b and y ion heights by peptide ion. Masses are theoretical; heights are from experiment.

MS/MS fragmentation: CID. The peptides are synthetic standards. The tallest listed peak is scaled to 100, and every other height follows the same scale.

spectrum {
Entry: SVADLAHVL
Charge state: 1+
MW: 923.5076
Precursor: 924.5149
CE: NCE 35
moz 368.229, h 6, ann y_3
moz 439.266, h 3, ann y_4
moz 552.350, h 3, ann y_5
moz 557.293, h 2, ann b_6
moz 667.377, h 2, ann y_6
moz 694.352, h 34, ann b_7
moz 738.414, h 3, ann y_7
moz 793.420, h 100, ann b_8
}

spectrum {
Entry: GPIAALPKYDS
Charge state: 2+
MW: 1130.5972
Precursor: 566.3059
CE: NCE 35
moz 221.077, h 2, ann y_2
moz 268.166, h 7, ann b_3
moz 339.203, h 12, ann b_4
moz 384.140, h 1, ann y_3
moz 410.240, h 19, ann b_5
moz 489.269, h 2, ann y_9++
moz 512.235, h 2, ann y_4
moz 513.785, h 65, ann b_10++
moz 523.324, h 69, ann b_6
moz 537.795, h 8, ann y_10++
moz 609.288, h 100, ann y_5
moz 620.377, h 2, ann b_7
moz 722.372, h 37, ann y_6
moz 748.472, h 2, ann b_8
moz 793.409, h 43, ann y_7
moz 864.446, h 31, ann y_8
moz 911.535, h 7, ann b_9
moz 977.530, h 3, ann y_9
moz 1026.562, h 10, ann b_10
}

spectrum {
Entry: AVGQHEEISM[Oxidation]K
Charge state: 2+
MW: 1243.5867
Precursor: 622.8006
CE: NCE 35
moz 381.180, h 19, ann y_3
moz 445.208, h 15, ann y_7++
moz 493.252, h 12, ann b_5
moz 494.264, h 19, ann y_4
moz 537.748, h 100, ann y_9++
moz 587.282, h 15, ann y_10++
moz 751.337, h 23, ann b_7
moz 752.349, h 27, ann y_6
moz 864.421, h 35, ann b_8
moz 889.408, h 38, ann y_7
moz 951.453, h 8, ann b_9
moz 1074.488, h 15, ann y_9
moz 1098.488, h 12, ann b_10
}

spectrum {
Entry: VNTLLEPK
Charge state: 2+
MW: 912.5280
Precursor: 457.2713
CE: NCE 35
moz 214.119, h 37, ann b_2
moz 244.166, h 26, ann y_2
moz 315.166, h 16, ann b_3
moz 350.716, h 2, ann y_6++
moz 373.208, h 28, ann y_3
moz 407.737, h 4, ann y_7++
moz 428.250, h 13, ann b_4
moz 486.292, h 38, ann y_4
moz 541.334, h 17, ann b_5
moz 599.376, h 28, ann y_5
moz 670.377, h 14, ann b_6
moz 700.424, h 100, ann y_6
moz 814.467, h 12, ann y_7
}

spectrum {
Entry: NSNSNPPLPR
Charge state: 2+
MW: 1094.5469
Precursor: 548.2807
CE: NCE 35
moz 175.119, h 2, ann y_1
moz 202.082, h 7, ann b_2
moz 272.172, h 32, ann y_2
moz 290.184, h 1, ann y_5++
moz 316.125, h 4, ann b_3
moz 385.256, h 4, ann y_3
moz 403.157, h 7, ann b_4
moz 447.743, h 3, ann y_8++
moz 482.309, h 15, ann y_4
moz 491.259, h 6, ann y_9++
moz 517.200, h 34, ann b_5
moz 579.361, h 100, ann y_5
moz 614.253, h 3, ann b_6
moz 693.404, h 14, ann y_6
moz 780.436, h 15, ann y_7
moz 824.390, h 20, ann b_8
moz 894.479, h 11, ann y_8
}

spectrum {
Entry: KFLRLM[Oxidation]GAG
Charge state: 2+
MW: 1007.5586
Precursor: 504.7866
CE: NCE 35
moz 204.098, h 1, ann y_3
moz 276.171, h 8, ann b_2
moz 329.724, h 1, ann b_5++
moz 351.133, h 4, ann y_4
moz 367.205, h 2, ann y_7++
moz 389.255, h 7, ann b_3
moz 403.241, h 17, ann b_6++
moz 431.752, h 18, ann b_7++
moz 440.739, h 4, ann y_8++
moz 464.217, h 50, ann y_5
moz 467.271, h 61, ann b_8++
moz 545.356, h 7, ann b_4
moz 620.318, h 12, ann y_6
moz 658.440, h 9, ann b_5
moz 733.403, h 46, ann y_7
moz 805.475, h 7, ann b_6
moz 862.497, h 2, ann b_7
moz 880.471, h 100, ann y_8
}